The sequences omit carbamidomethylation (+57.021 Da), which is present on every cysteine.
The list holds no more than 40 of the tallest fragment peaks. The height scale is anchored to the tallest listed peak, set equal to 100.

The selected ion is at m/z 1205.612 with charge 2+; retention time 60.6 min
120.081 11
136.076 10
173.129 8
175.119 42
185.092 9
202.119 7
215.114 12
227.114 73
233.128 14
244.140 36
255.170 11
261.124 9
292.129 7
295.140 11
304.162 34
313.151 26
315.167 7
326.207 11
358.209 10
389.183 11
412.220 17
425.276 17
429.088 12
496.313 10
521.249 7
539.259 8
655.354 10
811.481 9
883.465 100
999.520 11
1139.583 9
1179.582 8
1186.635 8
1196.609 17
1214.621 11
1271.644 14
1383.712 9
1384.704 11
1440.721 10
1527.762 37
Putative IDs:
- SRPSQVLDSPFPTGSAFGFSLRG [0.60]
Peak annotations:
immonium F: 120.08
internal-PS: 185.09
y2-NH3: 215.11
b2-NH3: 227.11
b2: 244.14
internal-GFS: 292.13
internal-PSQ-H2O: 295.14
internal-PSQ: 313.15
internal-SQV: 315.17
internal-PSQV: 412.22
b5-NH3: 539.26
b6: 655.35
b8: 883.47
y12-NH3: 1179.58
y12: 1196.61
b11: 1214.62
y14: 1440.72
y15: 1527.76

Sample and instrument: Source organism: Homo sapiens. Frag. method: HCD.